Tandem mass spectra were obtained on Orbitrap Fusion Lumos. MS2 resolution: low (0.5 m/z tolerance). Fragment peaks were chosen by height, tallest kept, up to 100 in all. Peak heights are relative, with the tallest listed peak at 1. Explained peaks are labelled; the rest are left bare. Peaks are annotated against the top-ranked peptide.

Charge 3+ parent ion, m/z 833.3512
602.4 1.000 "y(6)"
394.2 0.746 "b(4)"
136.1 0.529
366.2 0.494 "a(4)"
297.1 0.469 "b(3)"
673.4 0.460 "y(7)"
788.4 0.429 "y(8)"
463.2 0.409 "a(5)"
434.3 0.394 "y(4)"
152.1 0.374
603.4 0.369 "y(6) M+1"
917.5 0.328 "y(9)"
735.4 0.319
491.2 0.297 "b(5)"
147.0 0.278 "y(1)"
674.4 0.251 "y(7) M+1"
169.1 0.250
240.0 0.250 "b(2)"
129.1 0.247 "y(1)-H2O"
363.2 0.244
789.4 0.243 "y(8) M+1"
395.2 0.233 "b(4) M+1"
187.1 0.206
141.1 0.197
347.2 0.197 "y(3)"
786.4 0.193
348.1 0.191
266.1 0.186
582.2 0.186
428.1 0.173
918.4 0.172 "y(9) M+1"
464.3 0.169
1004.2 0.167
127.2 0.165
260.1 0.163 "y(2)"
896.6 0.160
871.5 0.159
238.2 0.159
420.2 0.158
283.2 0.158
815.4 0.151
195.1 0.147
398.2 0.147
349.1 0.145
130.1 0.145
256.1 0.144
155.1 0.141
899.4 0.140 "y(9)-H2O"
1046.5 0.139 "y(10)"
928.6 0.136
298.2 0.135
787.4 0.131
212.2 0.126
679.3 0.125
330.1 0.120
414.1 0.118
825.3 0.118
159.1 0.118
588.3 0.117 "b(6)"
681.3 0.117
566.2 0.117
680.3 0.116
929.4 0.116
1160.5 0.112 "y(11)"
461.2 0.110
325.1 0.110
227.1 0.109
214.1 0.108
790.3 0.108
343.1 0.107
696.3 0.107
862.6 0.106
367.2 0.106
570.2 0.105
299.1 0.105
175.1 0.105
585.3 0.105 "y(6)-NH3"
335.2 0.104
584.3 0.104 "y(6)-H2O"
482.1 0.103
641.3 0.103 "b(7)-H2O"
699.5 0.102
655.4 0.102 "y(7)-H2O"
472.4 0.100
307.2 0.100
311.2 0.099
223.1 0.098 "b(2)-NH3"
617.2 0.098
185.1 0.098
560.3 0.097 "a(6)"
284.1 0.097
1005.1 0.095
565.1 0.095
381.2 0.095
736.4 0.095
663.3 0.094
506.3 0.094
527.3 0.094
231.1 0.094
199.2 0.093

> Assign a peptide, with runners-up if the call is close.
[Gln->pyro-Glu]-QQGPPPAPANDS[Phospho]DNEEDAPASSLK
Estimated confidence: confident

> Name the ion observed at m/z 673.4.
m/z 673.4 represents y(7), namely the last 7 residues (APASSLK), charge 1+.

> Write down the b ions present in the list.
b2, b3, b4, b5 and b6.